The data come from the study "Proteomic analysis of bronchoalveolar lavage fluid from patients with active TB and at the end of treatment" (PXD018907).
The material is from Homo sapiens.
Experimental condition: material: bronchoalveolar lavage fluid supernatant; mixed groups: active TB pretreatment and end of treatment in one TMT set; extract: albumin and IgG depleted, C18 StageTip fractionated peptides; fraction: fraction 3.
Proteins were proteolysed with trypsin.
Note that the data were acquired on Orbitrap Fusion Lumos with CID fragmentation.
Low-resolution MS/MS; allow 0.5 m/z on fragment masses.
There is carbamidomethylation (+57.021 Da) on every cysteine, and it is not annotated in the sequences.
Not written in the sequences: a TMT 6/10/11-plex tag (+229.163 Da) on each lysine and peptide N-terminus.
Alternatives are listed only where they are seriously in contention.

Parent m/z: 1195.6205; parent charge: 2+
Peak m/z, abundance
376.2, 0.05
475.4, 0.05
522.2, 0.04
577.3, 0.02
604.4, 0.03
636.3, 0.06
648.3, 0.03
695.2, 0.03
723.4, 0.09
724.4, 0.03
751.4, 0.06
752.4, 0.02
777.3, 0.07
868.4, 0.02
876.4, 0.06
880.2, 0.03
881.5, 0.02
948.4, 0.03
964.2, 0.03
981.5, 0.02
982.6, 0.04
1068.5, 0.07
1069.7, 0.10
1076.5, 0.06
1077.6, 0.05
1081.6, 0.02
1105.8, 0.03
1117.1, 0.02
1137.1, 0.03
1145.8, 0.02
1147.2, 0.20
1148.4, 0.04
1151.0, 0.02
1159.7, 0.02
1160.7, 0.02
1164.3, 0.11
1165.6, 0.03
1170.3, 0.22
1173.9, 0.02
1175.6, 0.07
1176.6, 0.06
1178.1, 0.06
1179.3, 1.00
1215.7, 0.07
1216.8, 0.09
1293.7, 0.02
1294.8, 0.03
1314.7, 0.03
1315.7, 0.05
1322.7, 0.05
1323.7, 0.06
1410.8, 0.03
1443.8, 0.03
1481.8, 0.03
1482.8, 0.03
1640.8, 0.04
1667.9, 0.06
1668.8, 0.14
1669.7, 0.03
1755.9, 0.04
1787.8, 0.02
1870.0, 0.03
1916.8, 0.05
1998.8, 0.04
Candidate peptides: {"YENSPQQVFSTEFEVK": "confident"}
Modifications: only the fixed ones
Formula: C103[13C]8H166N22[15N]2O34
Monoisotopic mass: 2389.2207 Da
Cleavages seen: 12 of 15
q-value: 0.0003
Protein match: Complement C3 (C3, P01024)
Location: 210-225
Specificity: one end was not made by the enzyme
Order taken from the database: Y1-E2, P5-Q6, T11-E12
Peak annotations:
- y1, 376.2
- y2, 475.4
- b2, 522.2
- y3, 604.4
- b3, 636.3
- b4, 723.4
- b4 M+1, 724.4
- y4, 751.4
- y4 M+1, 752.4
- b6, 948.4
- y6, 981.5
- y7, 1068.5
- b7, 1076.5
- b8, 1175.6
- b8 M+1, 1176.6
- y8, 1215.7
- a9, 1294.8
- y9, 1314.7
- b9, 1322.7
- a11, 1482.8
- y12, 1667.9